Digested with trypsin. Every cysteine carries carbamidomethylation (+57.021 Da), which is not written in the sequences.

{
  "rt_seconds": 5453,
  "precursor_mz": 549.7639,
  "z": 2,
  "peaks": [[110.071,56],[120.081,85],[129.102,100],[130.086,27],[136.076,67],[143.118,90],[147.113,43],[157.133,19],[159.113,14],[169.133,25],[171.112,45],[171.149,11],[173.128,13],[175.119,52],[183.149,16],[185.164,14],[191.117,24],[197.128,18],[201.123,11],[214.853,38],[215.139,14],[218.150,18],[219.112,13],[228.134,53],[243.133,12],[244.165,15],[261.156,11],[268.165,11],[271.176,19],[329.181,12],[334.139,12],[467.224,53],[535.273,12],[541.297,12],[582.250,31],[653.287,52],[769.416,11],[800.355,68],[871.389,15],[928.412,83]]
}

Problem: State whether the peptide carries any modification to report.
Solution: No.

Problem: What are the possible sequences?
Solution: GLGAFADYER
Certainty: 0.99

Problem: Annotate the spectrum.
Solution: 175.119: y1+ +R, 467.224: y3+ +YE, 582.250: y4+ +D, 653.287: y5+ +A, 800.355: y6+ +F, 871.389: y7+ +A, 928.412: y8+ +G, 171.112: b2+ +GL, 228.134: b3+ +G, 143.118: a2+, 191.117: internal AF-CO, 219.112: internal AF, 334.139: internal FAD, 120.081: imm F, 136.076: imm Y

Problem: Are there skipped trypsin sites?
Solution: Count: 0.